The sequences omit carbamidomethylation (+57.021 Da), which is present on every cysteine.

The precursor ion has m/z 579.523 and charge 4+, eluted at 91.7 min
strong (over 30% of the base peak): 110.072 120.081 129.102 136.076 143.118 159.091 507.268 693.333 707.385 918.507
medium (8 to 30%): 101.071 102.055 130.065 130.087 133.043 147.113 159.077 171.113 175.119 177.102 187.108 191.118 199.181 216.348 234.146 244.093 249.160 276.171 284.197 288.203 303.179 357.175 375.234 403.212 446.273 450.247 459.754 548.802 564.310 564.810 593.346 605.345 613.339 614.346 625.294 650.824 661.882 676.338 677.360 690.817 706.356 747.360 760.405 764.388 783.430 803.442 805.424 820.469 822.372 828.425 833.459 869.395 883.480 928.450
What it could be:
  KFPNQEDFKDMIEDAGFQR (high, 99%)
Modified residues: none
Explained intensity: 29%
Bonds covered: 10 of 18
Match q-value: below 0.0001
Protein match: 2-methoxy-6-polyprenyl-1,4-benzoquinol methylase, mitochondrial (Coq5, Q9CXI0)
Protein positions: 290-308
Organism: Mus musculus
Neutral mass: 2314.063 Da
Annotated peaks:
101.071 Q immonium
102.055 E immonium
120.081 F immonium
175.119 y1
244.093 int. DAG
276.171 b2
303.179 y2
450.247 y3
507.268 y4
625.294 b10^2+
690.817 b11^2+
693.333 y6
747.360 b12^2+
822.372 y7
869.395 b14^2+
Probable co-eluting peptide: KHPEVDVLINFASLR, 3+, precursor 579.99. Ions: y2 288.203, y3 375.234, y4 446.273, y5 593.346, b6 706.356, y6 707.385, b7 805.424, y7 820.469, b8 918.507

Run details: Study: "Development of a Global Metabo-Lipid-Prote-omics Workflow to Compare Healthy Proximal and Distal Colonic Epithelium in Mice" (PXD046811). Origin (species): Mus musculus. Sample conditions: genotype: wild type; health: healthy. The protease used was trypsin. The fragmentation method was HCD, and the measurements were made on Q Exactive HF-X.